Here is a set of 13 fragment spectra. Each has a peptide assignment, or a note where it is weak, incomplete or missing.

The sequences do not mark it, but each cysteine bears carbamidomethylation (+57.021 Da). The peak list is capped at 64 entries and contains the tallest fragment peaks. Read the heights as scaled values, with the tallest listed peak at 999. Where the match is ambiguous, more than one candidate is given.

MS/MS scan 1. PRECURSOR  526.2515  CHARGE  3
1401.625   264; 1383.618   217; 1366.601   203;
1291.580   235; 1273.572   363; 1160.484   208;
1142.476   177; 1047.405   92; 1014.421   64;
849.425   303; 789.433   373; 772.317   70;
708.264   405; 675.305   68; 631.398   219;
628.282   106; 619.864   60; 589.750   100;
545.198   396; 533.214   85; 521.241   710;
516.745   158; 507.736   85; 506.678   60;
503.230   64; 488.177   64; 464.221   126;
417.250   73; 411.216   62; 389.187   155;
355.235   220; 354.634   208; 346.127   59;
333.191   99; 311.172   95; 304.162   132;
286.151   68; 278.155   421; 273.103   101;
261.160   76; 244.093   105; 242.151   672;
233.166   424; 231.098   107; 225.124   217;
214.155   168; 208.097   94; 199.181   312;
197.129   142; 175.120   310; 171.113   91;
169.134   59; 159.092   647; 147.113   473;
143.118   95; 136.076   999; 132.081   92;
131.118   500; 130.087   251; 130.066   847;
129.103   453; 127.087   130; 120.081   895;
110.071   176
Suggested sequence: IQLIGGTWYGGEMK, carrying an aluminium ion in place of three protons (+23.958 Da) at an undetermined site [good, 90%]
Measured neutral mass: 1575.733 Da
Assignments: 129.103 = y1-H2O, 130.087 = y1-NH3, 136.076 = imm Y, 147.113 = y1, 159.092 = imm W, 214.155 = a2, 225.124 = b2-NH3, 242.151 = b2, 273.103 = y5 2+, 278.155 = y2, 354.634 = y6 2+, 355.235 = b3, 488.177 = y4, 545.198 = y5, 708.264 = y6

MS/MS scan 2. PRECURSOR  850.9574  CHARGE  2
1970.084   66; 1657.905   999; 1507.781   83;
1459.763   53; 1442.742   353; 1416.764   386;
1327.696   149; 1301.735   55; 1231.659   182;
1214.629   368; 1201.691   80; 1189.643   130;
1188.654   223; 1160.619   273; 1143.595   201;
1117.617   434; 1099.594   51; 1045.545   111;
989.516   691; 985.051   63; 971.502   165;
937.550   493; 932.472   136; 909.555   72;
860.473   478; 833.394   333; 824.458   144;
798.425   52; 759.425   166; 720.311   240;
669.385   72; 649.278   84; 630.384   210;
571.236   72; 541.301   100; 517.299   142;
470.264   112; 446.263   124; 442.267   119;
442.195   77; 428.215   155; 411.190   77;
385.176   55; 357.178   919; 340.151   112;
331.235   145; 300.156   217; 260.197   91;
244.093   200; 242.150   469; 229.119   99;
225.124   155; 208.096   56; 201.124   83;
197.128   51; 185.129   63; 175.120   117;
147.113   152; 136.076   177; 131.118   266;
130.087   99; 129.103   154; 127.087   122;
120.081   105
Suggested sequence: LQDLAK[+43.0058]ETELADAIK [good, 90%]
Elemental formula: C73H125N19O27
Measured neutral mass: 1699.900 Da
Assignments: 129.103 = y1-H2O, 130.087 = y1-NH3, 147.113 = y1, 185.129 = internal-LA, 201.124 = internal-DL-CO, 225.124 = b2-NH3, 229.119 = internal-DL, 242.150 = b2, 244.093 = internal-QD, 260.197 = y2, 300.156 = internal-DLA, 331.235 = y3, 340.151 = b3-NH3, 357.178 = b3, 428.215 = internal-QDLA, 442.267 = a4, 446.263 = y4, 470.264 = b4, 517.299 = y5, 541.301 = b5, 630.384 = y6, 759.425 = y7, 860.473 = y8, 971.502 = y9-H2O, 989.516 = y9, 1143.595 = y10-NH3, 1160.619 = y10, 1214.629 = y11-NH3, 1231.659 = y11, 1442.742 = y13-NH3, 1459.763 = y13

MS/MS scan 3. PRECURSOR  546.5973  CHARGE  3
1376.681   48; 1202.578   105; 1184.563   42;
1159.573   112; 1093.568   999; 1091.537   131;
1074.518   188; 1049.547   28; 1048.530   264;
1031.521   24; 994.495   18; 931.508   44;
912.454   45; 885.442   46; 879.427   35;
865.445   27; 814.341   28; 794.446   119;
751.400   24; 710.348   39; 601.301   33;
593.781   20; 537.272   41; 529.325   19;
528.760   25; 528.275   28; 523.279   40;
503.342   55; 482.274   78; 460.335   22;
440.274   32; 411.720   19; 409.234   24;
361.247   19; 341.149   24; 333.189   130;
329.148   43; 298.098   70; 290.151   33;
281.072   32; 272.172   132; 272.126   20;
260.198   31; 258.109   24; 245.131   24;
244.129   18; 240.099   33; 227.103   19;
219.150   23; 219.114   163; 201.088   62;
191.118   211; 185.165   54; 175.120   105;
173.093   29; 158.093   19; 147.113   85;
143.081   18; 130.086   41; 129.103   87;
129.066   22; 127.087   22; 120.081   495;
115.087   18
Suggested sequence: FAAEQPENGK[+43.0058]NHPR [good, 85%]
Elemental formula: C69H104N24O23
Measured neutral mass: 1636.770 Da
Assignments: 120.081 = imm F, 158.093 = y1-NH3, 175.120 = y1, 191.118 = a2, 219.114 = b2, 272.126 = internal-AAE, 272.172 = y2, 290.151 = b3, 329.148 = internal-AEQ, 341.149 = internal-PEN, 409.234 = y3, 523.279 = y4, 537.272 = y9-H2O 2+, 601.301 = y10-H2O 2+, 710.348 = y12 2+, 751.400 = y6, 865.445 = y7, 994.495 = y8, 1074.518 = y9-NH3, 1091.537 = y9, 1202.578 = y10-NH3

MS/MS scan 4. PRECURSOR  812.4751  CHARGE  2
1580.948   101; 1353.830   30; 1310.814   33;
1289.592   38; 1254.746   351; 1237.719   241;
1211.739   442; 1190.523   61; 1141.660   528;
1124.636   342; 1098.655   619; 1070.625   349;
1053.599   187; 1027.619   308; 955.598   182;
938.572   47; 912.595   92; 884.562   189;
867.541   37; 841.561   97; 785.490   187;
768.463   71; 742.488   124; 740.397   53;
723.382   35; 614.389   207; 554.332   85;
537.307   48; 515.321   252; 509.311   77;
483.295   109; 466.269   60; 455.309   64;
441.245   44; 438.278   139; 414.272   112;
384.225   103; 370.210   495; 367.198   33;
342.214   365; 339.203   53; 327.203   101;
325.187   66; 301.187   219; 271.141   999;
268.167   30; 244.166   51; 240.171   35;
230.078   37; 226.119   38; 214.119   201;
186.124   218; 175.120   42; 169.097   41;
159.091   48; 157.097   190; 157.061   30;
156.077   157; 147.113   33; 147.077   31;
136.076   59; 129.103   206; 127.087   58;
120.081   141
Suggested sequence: GVNVLADAVK[+43.0058]VTLGPK [good, 90%]
Elemental formula: C72H126N20O22
Measured neutral mass: 1622.936 Da
Assignments: 129.103 = a2, 147.113 = y1, 157.097 = b2, 186.124 = internal-VN-CO, 214.119 = internal-VN, 244.166 = y2, 268.167 = internal-LGP, 271.141 = b3, 301.187 = y3, 327.203 = internal-NVL, 342.214 = a4, 370.210 = b4, 414.272 = y4, 466.269 = b5-NH3, 483.295 = b5, 515.321 = y5, 537.307 = b6-NH3, 554.332 = b6, 614.389 = y6, 740.397 = b8, 768.463 = y7-NH3, 785.490 = y7, 867.541 = y8-NH3, 884.562 = y8, 938.572 = y9-NH3, 955.598 = y9, 1053.599 = y10-NH3, 1070.625 = y10, 1124.636 = y11-NH3, 1141.660 = y11, 1237.719 = y12-NH3, 1254.746 = y12

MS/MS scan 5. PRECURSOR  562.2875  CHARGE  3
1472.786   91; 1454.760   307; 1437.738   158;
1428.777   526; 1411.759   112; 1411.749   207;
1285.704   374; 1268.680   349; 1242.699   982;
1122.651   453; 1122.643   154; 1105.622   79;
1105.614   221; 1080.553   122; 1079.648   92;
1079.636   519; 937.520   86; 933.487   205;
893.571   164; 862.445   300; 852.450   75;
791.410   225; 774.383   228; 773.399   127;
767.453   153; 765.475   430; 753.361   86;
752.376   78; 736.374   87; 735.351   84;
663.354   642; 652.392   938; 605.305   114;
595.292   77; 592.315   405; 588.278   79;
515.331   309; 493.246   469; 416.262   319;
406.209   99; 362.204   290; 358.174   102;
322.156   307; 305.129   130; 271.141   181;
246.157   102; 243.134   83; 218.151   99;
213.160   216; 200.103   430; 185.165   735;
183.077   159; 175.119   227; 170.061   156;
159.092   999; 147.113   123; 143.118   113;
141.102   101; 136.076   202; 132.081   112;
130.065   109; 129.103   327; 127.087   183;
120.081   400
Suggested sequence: AQAYK[+43.0058]FAAQAVMGSAK [good, 90%]
Elemental formula: C74H117N21O22S
Measured neutral mass: 1683.841 Da
Assignments: 120.081 = imm F, 129.103 = y1-H2O, 136.076 = imm Y, 147.113 = y1, 183.077 = b2-NH3, 200.103 = b2, 218.151 = y2, 271.141 = b3, 362.204 = y4, 406.209 = internal-AYK[+43.0058], 493.246 = y5, 588.278 = b5-NH3, 592.315 = y6, 605.305 = b5, 663.354 = y7, 735.351 = b6-NH3, 752.376 = b6, 773.399 = y8-H2O, 774.383 = y8-NH3, 791.410 = y8, 862.445 = y9, 933.487 = y10, 1080.553 = y11

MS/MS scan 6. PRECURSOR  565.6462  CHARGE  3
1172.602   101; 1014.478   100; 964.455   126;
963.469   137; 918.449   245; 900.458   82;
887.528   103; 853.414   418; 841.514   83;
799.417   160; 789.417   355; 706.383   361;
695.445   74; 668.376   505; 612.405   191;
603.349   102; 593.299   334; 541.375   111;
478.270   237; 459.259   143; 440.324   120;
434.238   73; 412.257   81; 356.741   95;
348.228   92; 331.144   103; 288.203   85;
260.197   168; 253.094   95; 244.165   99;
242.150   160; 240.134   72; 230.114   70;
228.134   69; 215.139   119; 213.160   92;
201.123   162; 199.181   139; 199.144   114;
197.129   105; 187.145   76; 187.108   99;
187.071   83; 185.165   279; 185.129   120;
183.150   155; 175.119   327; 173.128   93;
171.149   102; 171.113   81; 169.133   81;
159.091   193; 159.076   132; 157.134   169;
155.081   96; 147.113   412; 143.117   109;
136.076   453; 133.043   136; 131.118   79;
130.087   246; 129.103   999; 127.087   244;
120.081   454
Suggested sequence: KVVITATQM[+15.9949]LDSMIK with an M+1 precursor [firm, 99%]
Elemental formula: C73H132N18O23S2
Measured neutral mass: 1693.917 Da (M+1 peak)
Assignments: 129.103 = y1-H2O, 130.087 = y1-NH3, 147.113 = y1, 260.197 = y2, 348.228 = b7-H2O 2+, 412.257 = b8-H2O 2+, 440.324 = b4, 478.270 = y4, 541.375 = b5, 593.299 = y5, 612.405 = b6, 695.445 = b7-H2O, 706.383 = y6, 789.417 = y7-CH4SO, 841.514 = b8, 853.414 = y7, 963.469 = y8-H2O, 964.455 = y8-NH3

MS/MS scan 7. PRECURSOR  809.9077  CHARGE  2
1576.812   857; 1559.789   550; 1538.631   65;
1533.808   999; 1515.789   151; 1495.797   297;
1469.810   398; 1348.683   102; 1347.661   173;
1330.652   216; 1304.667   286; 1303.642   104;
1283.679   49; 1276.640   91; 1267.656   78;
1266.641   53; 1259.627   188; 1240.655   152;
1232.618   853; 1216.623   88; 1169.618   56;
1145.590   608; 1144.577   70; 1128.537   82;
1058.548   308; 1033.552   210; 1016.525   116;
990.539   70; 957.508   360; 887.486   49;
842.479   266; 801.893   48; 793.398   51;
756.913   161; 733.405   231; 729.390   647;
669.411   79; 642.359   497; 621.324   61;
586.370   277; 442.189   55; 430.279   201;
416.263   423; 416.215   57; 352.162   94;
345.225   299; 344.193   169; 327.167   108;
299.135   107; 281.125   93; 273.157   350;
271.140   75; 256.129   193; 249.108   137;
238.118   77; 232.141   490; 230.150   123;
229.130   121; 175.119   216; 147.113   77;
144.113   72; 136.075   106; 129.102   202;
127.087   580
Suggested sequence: KGSEANCREVAAAVR with an M+1 precursor [firm, 99%]
Elemental formula: C64H112N24O23S
Measured neutral mass: 1617.801 Da (M+1 peak)
Assignments: 175.119 = y1, 256.129 = b3-NH3, 273.157 = b3, 345.225 = y3, 416.263 = y4, 586.370 = y6, 1145.590 = y10, 1216.623 = y11

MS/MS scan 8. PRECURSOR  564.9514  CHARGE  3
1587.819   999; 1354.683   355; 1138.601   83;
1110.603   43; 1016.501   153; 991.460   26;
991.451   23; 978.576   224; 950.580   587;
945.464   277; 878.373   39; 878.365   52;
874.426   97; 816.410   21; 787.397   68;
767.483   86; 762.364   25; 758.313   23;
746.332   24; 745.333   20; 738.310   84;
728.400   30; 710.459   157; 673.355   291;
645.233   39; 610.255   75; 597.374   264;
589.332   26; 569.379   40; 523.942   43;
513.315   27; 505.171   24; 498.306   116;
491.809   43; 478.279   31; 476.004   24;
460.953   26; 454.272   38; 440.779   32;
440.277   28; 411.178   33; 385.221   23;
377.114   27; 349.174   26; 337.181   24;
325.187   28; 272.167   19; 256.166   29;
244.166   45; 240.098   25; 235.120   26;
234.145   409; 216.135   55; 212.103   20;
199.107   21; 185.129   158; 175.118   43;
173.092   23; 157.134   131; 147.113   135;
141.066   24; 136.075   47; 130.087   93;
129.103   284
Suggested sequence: not identified
Measured neutral mass: 1691.832 Da

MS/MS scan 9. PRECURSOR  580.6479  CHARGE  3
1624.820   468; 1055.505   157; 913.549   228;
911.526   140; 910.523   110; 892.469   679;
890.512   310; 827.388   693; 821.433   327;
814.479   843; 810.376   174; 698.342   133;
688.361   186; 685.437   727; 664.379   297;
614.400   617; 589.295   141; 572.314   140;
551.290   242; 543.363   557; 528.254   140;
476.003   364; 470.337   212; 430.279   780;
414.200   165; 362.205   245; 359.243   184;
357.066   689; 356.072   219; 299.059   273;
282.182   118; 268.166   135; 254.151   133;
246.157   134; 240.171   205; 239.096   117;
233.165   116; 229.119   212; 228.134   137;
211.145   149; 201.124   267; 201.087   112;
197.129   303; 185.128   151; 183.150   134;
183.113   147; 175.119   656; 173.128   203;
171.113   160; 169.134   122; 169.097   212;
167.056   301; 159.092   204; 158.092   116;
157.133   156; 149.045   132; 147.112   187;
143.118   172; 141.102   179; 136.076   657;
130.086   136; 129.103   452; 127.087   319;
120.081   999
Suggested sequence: PLASNSQEVEAAIALAR [firm, 99%]
Elemental formula: C74H126N22O26
Measured neutral mass: 1738.922 Da
Assignments: 158.092 = y1-NH3, 175.119 = y1, 183.150 = a2, 211.145 = b2, 246.157 = y2, 282.182 = b3, 359.243 = y3, 430.279 = y4, 543.363 = y5, 614.400 = y6, 685.437 = y7, 698.342 = b7, 814.479 = y8, 827.388 = b8, 913.549 = y9, 1055.505 = b10

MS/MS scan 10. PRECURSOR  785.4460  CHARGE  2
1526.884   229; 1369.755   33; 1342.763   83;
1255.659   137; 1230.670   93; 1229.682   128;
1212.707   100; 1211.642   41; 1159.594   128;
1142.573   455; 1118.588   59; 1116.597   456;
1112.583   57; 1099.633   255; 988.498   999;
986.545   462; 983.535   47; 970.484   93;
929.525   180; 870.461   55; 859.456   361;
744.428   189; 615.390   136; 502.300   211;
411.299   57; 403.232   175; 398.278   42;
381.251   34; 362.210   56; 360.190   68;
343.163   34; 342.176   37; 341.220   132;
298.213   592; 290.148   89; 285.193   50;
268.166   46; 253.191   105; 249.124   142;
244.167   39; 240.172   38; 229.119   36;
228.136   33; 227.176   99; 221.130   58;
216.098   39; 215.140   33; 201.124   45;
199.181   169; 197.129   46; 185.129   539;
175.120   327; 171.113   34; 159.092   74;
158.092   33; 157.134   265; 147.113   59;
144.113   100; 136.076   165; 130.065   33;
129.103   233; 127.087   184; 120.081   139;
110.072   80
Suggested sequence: ALLLK[+43.0058]EDEIVIDR [good, 90%]
Elemental formula: C69H120N18O23
Measured neutral mass: 1568.877 Da
Assignments: 157.134 = a2, 158.092 = y1-NH3, 175.120 = y1, 185.129 = b2, 199.181 = internal-LL-CO, 201.124 = internal-ID-CO, 227.176 = internal-LL, 229.119 = internal-ID, 285.193 = internal-LK[+43.0058], 290.148 = y2, 298.213 = b3, 398.278 = internal-LLK[+43.0058], 403.232 = y3, 411.299 = b4, 502.300 = y4, 615.390 = y5, 744.428 = y6, 859.456 = y7, 970.484 = y8-H2O, 988.498 = y8, 1142.573 = y9-NH3, 1159.594 = y9, 1255.659 = y10-NH3

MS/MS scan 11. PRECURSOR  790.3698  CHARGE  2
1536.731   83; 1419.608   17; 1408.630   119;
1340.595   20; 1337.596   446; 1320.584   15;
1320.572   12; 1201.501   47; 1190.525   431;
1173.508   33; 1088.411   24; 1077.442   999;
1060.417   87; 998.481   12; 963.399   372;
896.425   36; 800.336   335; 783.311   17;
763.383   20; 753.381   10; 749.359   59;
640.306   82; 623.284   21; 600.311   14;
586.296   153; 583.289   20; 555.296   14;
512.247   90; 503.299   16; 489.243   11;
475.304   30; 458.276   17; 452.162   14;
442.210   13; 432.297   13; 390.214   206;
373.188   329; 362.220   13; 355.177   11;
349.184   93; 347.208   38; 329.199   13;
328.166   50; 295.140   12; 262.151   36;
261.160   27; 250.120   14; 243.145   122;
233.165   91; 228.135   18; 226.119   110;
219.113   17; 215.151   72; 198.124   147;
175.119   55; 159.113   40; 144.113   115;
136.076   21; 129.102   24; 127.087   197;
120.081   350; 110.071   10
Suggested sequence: K[+43.0058]AFINYCQYSSR [good, 85%]
Elemental formula: C69H102N20O21S
Measured neutral mass: 1578.725 Da
Assignments: 120.081 = imm F, 136.076 = imm Y, 144.113 = a1, 175.119 = y1, 215.151 = a2, 219.113 = internal-AF, 226.119 = b2-NH3, 228.135 = internal-IN, 233.165 = internal-FI-CO, 243.145 = b2, 261.160 = internal-FI, 262.151 = y2, 349.184 = y3, 362.220 = a3, 373.188 = b3-NH3, 390.214 = b3, 452.162 = internal-YCQ, 475.304 = a4, 503.299 = b4, 512.247 = y4, 600.311 = b5-NH3, 623.284 = y5-NH3, 640.306 = y5, 763.383 = b6-NH3, 783.311 = y6-NH3, 800.336 = y6, 963.399 = y7, 1060.417 = y8-NH3, 1077.442 = y8, 1173.508 = y9-NH3, 1190.525 = y9, 1320.572 = y10-NH3, 1337.596 = y10, 1408.630 = y11

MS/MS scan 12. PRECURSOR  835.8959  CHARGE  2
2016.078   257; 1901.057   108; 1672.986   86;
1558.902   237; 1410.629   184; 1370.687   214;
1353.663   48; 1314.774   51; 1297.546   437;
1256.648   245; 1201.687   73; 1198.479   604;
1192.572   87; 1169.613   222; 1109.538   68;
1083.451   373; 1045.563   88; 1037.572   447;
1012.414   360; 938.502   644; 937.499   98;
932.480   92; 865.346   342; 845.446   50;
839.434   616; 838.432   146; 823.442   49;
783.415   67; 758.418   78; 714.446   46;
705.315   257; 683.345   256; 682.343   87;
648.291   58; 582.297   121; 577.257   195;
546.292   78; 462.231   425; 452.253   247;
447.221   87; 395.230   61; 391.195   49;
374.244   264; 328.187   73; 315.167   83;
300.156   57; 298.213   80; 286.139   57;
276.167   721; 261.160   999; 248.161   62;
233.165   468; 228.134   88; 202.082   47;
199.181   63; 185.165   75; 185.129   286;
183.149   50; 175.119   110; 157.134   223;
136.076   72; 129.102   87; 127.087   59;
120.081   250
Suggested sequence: LFIVDAFCGAN[+0.9840]ADTR [firm, 99%]
Elemental formula: C73H111N19O24S
Measured neutral mass: 1669.777 Da
Assignments: 120.081 = imm F, 175.119 = y1, 233.165 = a2, 261.160 = b2, 276.167 = y2, 286.139 = internal-VDA, 328.187 = internal-IVD, 374.244 = b3, 391.195 = y3, 462.231 = y4, 577.257 = y5, 648.291 = y6, 705.315 = y7, 865.346 = y8, 1012.414 = y9, 1083.451 = y10, 1198.479 = y11, 1297.546 = y12, 1410.629 = y13

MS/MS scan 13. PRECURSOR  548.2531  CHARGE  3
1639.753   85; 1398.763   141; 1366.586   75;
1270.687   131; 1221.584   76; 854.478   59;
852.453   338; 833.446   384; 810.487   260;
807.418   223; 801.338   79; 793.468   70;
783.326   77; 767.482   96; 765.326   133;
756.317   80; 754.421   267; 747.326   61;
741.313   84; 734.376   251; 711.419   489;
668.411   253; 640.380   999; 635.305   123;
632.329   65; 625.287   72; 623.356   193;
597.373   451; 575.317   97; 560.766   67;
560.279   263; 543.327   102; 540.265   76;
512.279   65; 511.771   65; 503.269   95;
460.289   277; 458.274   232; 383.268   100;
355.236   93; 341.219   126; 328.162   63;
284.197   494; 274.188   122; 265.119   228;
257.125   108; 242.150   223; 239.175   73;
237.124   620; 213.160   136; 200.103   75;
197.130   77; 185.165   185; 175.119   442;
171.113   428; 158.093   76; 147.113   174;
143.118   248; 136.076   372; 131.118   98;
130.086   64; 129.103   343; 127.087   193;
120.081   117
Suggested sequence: LGAQACQLSDDSVVR with an aluminium ion in place of three protons (+23.958 Da); the site is not settled [good, 90%]
Measured neutral mass: 1641.737 Da
Assignments: 143.118 = a2, 158.093 = y1-NH3, 171.113 = b2, 175.119 = y1, 242.150 = b3, 274.188 = y2, 460.289 = y4, 575.317 = y5, 783.326 = y7-H2O, 801.338 = y7

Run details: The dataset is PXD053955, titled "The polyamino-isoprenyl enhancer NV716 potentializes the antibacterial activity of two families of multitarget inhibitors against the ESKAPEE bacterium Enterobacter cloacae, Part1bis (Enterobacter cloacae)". The sample was taken from Enterobacter cloacae. Digested with trypsin. What were the spectra measured on? Q Exactive Plus. The peak lists were processed by MaxQuant, which moves fragments of known charge to their 1+ m/z.